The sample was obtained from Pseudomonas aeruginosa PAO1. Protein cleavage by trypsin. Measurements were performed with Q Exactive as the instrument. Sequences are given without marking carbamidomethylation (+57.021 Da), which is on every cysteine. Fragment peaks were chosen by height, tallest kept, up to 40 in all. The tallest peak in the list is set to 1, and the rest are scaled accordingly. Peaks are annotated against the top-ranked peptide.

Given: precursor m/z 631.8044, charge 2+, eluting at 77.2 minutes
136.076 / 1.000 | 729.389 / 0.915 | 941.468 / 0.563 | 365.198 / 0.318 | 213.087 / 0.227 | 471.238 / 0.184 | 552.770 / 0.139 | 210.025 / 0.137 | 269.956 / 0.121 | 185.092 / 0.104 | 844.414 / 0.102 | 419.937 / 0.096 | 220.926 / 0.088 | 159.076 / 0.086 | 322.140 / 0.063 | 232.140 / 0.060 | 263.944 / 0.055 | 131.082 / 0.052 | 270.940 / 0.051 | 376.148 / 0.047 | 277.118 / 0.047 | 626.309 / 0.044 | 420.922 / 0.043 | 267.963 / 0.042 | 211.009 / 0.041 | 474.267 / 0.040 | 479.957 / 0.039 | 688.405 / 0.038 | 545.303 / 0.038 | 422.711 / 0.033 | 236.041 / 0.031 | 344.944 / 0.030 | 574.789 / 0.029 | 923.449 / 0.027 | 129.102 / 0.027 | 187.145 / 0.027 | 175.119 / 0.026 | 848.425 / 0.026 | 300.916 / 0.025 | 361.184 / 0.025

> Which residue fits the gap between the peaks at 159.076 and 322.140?
Taking the difference yields 163.064, in agreement with tyrosine (Y), residue mass 163.063.

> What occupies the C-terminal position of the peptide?
That is arginine (R).

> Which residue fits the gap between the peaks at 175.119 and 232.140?
For a gap of 57.021, the match is glycine (G), with residue mass 57.021.

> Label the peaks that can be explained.
175.12 [y1 +R], 232.14 [y2 +G], 361.18 [y3 +E], 474.27 [y4 +L], 545.30 [y5 +A], 729.39 [y7 +PS], 365.20 [y7 2+], 844.41 [y8 +D], 422.71 [y8 2+], 941.47 [y9 +P], 471.24 [y9 2+], 552.77 [y10 2+ +Y], 159.08 [b2 +SA], 322.14 [b3 +Y], 923.45 [y9-H2O], 131.08 [a2], 185.09 [int. PS], 213.09 [int. PD], 376.15 [int. YPD], 136.08 [imm. Y]

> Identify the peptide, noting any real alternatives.
- SAYPDPSALEGR (0.99)

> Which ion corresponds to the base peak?
The peak at m/z 136.076 is imm. Y: the immonium ion of tyrosine.

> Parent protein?
Methionine--tRNA ligase (metG, Q9HYC7), residues 618 to 629.